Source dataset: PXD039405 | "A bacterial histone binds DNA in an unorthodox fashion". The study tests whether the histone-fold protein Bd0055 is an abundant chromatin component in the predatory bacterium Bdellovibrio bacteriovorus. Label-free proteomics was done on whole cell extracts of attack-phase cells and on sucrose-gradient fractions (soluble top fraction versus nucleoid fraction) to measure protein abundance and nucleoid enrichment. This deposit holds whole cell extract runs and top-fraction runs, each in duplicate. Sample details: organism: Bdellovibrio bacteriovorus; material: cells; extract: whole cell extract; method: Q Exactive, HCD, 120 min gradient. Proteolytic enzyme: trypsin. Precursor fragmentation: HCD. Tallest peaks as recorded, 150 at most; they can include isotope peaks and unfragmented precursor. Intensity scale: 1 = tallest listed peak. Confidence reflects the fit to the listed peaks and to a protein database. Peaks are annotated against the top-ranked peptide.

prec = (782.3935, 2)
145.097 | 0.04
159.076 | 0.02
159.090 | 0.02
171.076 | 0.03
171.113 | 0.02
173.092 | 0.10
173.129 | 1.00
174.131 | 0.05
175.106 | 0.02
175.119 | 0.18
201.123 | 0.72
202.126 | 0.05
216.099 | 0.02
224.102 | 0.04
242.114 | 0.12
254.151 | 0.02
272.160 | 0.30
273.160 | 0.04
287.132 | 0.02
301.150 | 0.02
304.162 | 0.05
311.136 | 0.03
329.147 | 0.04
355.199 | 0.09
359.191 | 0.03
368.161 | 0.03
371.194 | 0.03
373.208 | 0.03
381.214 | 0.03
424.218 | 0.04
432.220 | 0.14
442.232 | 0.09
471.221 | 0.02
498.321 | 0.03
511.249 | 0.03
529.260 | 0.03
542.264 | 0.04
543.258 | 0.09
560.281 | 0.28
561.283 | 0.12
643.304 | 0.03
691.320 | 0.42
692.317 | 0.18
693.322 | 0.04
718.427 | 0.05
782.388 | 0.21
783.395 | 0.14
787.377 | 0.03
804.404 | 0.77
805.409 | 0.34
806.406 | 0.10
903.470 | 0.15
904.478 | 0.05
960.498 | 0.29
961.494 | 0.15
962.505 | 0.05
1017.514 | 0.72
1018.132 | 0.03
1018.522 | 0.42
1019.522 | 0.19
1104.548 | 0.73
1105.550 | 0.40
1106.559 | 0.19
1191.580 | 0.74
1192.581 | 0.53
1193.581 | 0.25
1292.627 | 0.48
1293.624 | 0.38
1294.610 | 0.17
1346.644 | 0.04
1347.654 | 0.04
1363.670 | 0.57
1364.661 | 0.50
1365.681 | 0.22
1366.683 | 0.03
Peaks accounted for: 175.12 = y1, 304.16 = y2, 432.22 = y3, 560.28 = y4, 691.32 = y5, 804.40 = y6, 903.47 = y7, 960.50 = y8, 1017.51 = y9, 1104.55 = y10, 1191.58 = y11, 1292.63 = y12, 1363.67 = y13, 201.12 = b2, 272.16 = b3, 373.21 = b4, 287.13 = y2-NH3, 542.26 = y4-H2O, 543.26 = y4-NH3, 787.38 = y6-NH3, 1346.64 = y13-NH3, 254.15 = b3-H2O, 355.20 = b4-H2O, 442.23 = b5-H2O, 529.26 = b6-H2O, 643.30 = b8-H2O, 173.13 = a2, 145.10 = internal AT-CO, 171.11 = internal VA, 173.09 = internal AT, 301.15 = internal SGGV, 359.19 = internal VATS, 174.13 = a2 13C, 202.13 = b2 13C, 561.28 = y4 13C, 805.41 = y6 13C, 806.41 = y6 13C2, 904.48 = y7 13C, 961.49 = y8 13C, 962.51 = y8 13C2, 1018.52 = y9 13C, 1019.52 = y9 13C2, 1105.55 = y10 13C, 1106.56 = y10 13C2, 1192.58 = y11 13C, 1193.58 = y11 13C2, 1293.62 = y12 13C, 1347.65 = y13-NH3 13C, 1364.66 = y13 13C
Leading candidate: TVATSSGGVLMQQER [almost certain, 99%]
Modified residues: none
Molecular formula: C63H110N20O24S
Precursor mass error: +0.1 ppm
Matched intensity: 88%
Cleavages seen: 13 of 14
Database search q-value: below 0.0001
Protein's organism: Bdellovibrio bacteriovorus
Precursor neutral mass: 1562.772 Da
Order not shown by the fragments: T1-V2